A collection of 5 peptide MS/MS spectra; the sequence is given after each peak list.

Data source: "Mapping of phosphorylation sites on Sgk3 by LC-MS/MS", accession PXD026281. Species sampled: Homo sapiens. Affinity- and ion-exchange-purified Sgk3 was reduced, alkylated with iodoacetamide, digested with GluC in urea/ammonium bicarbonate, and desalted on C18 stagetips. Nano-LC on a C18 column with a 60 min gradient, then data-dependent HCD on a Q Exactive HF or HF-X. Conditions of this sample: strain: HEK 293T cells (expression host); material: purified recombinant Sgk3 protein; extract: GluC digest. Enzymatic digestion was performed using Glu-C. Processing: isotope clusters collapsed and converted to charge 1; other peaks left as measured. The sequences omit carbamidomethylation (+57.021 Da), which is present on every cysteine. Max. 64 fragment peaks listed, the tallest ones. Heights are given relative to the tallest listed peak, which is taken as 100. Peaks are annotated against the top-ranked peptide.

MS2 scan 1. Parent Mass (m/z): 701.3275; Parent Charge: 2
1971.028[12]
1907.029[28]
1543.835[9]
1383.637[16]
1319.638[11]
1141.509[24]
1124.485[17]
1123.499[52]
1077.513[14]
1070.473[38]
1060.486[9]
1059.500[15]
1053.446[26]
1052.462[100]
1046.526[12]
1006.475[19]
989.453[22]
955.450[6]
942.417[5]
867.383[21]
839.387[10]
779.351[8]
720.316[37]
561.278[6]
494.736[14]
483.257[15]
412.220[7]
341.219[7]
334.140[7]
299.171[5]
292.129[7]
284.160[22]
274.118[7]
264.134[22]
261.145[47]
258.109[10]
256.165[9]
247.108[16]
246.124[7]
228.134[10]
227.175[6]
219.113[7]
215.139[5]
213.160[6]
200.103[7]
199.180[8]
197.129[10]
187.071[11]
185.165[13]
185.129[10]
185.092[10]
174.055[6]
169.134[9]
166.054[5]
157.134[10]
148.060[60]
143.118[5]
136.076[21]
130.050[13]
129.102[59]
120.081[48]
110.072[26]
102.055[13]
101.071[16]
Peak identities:
m/z 101.07: a1
m/z 102.06: immonium E
m/z 120.08: immonium F
m/z 130.05: y1-H2O
m/z 136.08: immonium Y
m/z 148.06: y1
m/z 157.13: int. AL-CO
m/z 185.13: int. AL
m/z 187.07: int. AD
m/z 219.11: int. AF
m/z 258.11: int. ADA
m/z 261.15: y2
m/z 264.13: a2
m/z 274.12: b2-H2O
m/z 292.13: b2
m/z 334.14: int. FAD
m/z 720.32: b6-NH3
m/z 867.38: b7-NH3
m/z 955.45: b8
m/z 1006.48: b9-CH4SO
m/z 1046.53: y10-CH4SO
m/z 1052.46: b9-H2O
m/z 1053.45: b9-NH3
m/z 1070.47: b9
m/z 1077.51: b10-CH4SO
m/z 1123.50: b10-H2O
m/z 1124.49: b10-NH3
m/z 1141.51: b10
Possible peptides:
1. QYAM[Oxidation]RAFADALE, 90%
Calculated monoisotopic mass: 1400.6395 Da; Species: Homo sapiens

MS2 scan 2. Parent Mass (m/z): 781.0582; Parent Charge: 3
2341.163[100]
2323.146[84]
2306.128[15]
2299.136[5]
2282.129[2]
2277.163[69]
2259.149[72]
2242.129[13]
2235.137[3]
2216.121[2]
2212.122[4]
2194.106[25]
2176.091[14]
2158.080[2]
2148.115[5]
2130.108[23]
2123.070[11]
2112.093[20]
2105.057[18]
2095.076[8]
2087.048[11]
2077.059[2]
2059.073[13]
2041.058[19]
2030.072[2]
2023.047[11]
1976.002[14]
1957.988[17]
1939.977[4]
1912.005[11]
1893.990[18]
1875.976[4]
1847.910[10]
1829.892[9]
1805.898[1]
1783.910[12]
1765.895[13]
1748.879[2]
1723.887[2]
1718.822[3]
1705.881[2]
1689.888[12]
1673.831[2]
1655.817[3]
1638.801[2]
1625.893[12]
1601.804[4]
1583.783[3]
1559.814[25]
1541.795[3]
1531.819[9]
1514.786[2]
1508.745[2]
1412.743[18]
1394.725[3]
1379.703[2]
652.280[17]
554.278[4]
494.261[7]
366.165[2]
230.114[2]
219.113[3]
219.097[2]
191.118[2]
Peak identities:
m/z 219.10: y2
m/z 366.17: y3
m/z 494.26: y4
m/z 652.28: b5
m/z 1508.75: b12-CH4SO
m/z 1625.89: y13-CH4SO
m/z 1655.82: b13-CH4SO
m/z 1689.89: y13
m/z 1783.91: b14-CH4SO
m/z 1829.89: b14-H2O
m/z 1847.91: b14
m/z 1912.01: b15-CH4SO
m/z 1957.99: b15-H2O
m/z 1976.00: b15
m/z 2059.07: b16-CH4SO
m/z 2095.08: a16
m/z 2105.06: b16-H2O
m/z 2123.07: b16
m/z 2130.11: b17-CH4SO
m/z 2176.09: b17-H2O
m/z 2194.11: b17
m/z 2341.16: precursor
Possible peptides:
1. HNERDRRIYANM[Oxidation]FKKFAE, 90%
Calculated monoisotopic mass: 2340.1546 Da; Species: Homo sapiens

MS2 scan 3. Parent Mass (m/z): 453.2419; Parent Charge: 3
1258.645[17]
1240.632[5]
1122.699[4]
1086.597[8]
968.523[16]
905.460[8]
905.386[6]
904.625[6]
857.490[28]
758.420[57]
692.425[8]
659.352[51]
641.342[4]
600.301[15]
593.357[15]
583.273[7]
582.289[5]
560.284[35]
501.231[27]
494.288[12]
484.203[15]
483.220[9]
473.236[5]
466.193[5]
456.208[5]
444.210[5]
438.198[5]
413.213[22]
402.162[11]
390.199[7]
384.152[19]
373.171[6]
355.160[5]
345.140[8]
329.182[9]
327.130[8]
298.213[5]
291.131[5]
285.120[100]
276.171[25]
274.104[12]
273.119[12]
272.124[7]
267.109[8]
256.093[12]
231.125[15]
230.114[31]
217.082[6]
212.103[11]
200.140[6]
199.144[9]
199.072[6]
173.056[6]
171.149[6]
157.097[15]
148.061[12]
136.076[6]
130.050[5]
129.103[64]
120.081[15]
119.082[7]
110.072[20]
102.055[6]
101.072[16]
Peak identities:
m/z 101.07: immonium Q
m/z 102.06: immonium E
m/z 110.07: immonium H
m/z 120.08: immonium F
m/z 129.10: a2
m/z 130.05: y1-H2O
m/z 148.06: y1
m/z 157.10: b2
m/z 171.15: int. VV-CO
m/z 173.06: int. GD
m/z 199.07: int. DT-H2O
m/z 199.14: int. VV
m/z 212.10: int. TQ-H2O
m/z 217.08: int. DT
m/z 230.11: int. TQ
m/z 256.09: int. GDT-H2O
m/z 267.11: y2-H2O
m/z 272.12: b3
m/z 274.10: int. GDT
m/z 276.17: int. FK
m/z 285.12: y2
m/z 298.21: int. VVV
m/z 327.13: int. DTQ-H2O
m/z 329.18: int. TQV
m/z 345.14: int. DTQ
m/z 355.16: b4-H2O
m/z 373.17: b4
m/z 402.16: int. GDTQ
m/z 413.21: y3
m/z 444.21: int. DTQV
m/z 473.24: a5
m/z 483.22: b5-H2O
m/z 484.20: b5-NH3
m/z 501.23: b5
m/z 560.28: y4
m/z 582.29: b6-H2O
m/z 583.27: b6-NH3
m/z 600.30: b6
m/z 641.34: y5-H2O
m/z 659.35: y5
m/z 758.42: y6
m/z 857.49: y7
m/z 968.52: y8-NH3
m/z 1086.60: y9
m/z 1240.63: y11-H2O
m/z 1258.65: y11
Possible peptides:
1. VGDTQVVVFKHE, 99%
Calculated monoisotopic mass: 1356.7038 Da; Species: Homo sapiens

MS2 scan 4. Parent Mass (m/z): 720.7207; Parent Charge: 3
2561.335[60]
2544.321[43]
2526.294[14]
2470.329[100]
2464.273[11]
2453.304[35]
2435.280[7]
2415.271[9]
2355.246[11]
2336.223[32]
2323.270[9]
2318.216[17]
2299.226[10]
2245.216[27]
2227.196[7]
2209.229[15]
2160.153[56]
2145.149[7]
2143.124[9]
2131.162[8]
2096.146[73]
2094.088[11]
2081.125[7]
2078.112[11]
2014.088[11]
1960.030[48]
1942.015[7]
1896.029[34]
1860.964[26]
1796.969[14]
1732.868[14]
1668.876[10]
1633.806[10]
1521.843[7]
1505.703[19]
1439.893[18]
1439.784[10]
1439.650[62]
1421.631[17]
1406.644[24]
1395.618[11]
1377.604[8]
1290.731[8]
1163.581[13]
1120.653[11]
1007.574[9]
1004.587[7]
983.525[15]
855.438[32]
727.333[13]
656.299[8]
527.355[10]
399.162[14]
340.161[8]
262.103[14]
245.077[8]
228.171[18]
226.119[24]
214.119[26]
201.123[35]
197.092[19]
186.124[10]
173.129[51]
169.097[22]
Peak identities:
m/z 173.13: a2
m/z 201.12: b2
m/z 527.36: b5
m/z 1004.59: b9
m/z 1505.70: y12
m/z 1633.81: y13
m/z 1668.88: y14-CH4SO
m/z 1732.87: y14
m/z 1796.97: y15-CH4SO
m/z 1860.96: y15
m/z 1896.03: y16-CH4SO
m/z 1942.02: y16-H2O
m/z 1960.03: y16
m/z 2160.15: precursor
Possible peptides:
1. TVVKVKPHDKDAKM[Oxidation]KYQE, 90%
Calculated monoisotopic mass: 2159.1409 Da; Species: Homo sapiens

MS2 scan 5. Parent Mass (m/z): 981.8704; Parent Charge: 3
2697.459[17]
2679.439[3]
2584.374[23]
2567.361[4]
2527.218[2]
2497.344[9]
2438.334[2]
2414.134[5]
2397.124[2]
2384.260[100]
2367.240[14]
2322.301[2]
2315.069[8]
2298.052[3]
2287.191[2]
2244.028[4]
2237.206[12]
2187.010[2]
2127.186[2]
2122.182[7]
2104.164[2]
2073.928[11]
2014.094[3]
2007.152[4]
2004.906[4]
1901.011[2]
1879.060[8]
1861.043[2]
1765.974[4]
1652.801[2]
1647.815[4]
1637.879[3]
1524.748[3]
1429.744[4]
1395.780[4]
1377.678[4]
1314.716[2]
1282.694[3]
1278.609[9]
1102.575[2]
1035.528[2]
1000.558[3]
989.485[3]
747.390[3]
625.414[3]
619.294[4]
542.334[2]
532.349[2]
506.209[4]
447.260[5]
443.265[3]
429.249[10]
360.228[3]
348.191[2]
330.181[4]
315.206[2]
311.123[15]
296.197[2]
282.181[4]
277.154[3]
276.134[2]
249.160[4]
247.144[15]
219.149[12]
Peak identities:
m/z 219.15: a2
m/z 247.14: b2
m/z 330.18: int. FLS-H2O
m/z 348.19: int. FLS
m/z 360.23: b3
m/z 429.25: b4-H2O
m/z 447.26: b4
m/z 506.21: y4
m/z 542.33: b5-H2O
m/z 619.29: y5
m/z 747.39: y6
m/z 989.49: y8
m/z 1102.58: y9
m/z 1901.01: y17
m/z 2014.09: y18
m/z 2127.19: y19
m/z 2287.19: y20
m/z 2367.24: y21-NH3
m/z 2384.26: y21
m/z 2497.34: y22
m/z 2567.36: y23-NH3
m/z 2584.37: y23
m/z 2679.44: y24-H2O
m/z 2697.46: y24
Possible peptides:
1. VFLSLPCILNARGLTSVINQKLKDDE, 99%
Calculated monoisotopic mass: 2942.5899 Da; Species: Homo sapiens